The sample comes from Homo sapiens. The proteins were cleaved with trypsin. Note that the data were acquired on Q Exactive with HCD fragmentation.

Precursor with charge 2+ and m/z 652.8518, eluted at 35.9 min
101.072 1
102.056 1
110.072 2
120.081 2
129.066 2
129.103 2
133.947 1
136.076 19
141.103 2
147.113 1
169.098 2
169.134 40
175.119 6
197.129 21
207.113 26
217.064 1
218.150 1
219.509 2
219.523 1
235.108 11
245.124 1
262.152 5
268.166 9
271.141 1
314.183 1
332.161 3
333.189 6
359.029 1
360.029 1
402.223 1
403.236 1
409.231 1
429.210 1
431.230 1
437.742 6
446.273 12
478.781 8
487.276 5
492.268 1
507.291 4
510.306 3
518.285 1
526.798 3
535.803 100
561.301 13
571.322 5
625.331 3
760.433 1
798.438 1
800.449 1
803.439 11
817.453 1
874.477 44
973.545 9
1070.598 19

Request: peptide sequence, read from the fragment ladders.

At charge 2+, a precursor m/z of 652.8518 gives a neutral mass of 1303.689 Da.

y ladder (C-terminus first), start = water + proton (19.018):
y1 175.119: +156.101 = R
y2 262.152: +87.033 = S
y3 333.189: +71.037 = A
y4 446.273: +113.084 = L/I
y5 561.301: +115.028 = D
y ion 803.439: +242.138 = a gap that may be E + L/I, or K + N (this step gives no order)
y ion 874.477: +71.038 = A
y ion 973.545: +99.068 = V
y ion 1070.598: +97.053 = P
Difference between MH+ and the last y ion: 234.10 = a gap that may be A + Y, or F + S, or H + P (this step gives no order)

b ions, from the N-terminus, starting at a proton (1.007):
b2 235.108: +234.101 = a gap that may be A + Y, or F + S, or H + P (this step gives no order)
b3 332.161: +97.053 = P
b4 431.230: +99.069 = V

Putting the steps together: [234.101 Da]PVA[242.138 Da]DLASR. This is not a full sequence. Each L may be isoleucine.

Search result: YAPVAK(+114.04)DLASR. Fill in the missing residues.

234.101 Da is YA, whose residues add up to 234.100.
242.138 Da is K(+114.04), whose residues add up to 242.138.
Its calculated mass is 1303.688 Da, and the precursor gives 1303.689.

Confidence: 99%
Fragment annotation: y1 (175.119); y2 (262.152); y3 (333.189); y4 (446.273); y5 (561.301); y6 (803.439); y6(2+) (402.223); y7 (874.477); y7(2+) (437.742); y8 (973.545); y8(2+) (487.276); y9 (1070.598); y9(2+) (535.803); y10(2+) (571.322); b2 (235.108); b3 (332.161); b4 (431.230); y2-NH3 (245.124); y9-H2O(2+) (526.798); a2 (207.113); a4 (403.236); int(AP-CO) (141.103); int(AP) (169.098); int(PV-CO) (169.134); int(PV) (197.129); int(APV) (268.166); int(AK(+114.04)) (314.183); int(AK(+114.04)D) (429.210); int(PVAK(+114.04)) (510.306); int(PVAK(+114.04)D) (625.331); Imm-Y (136.076)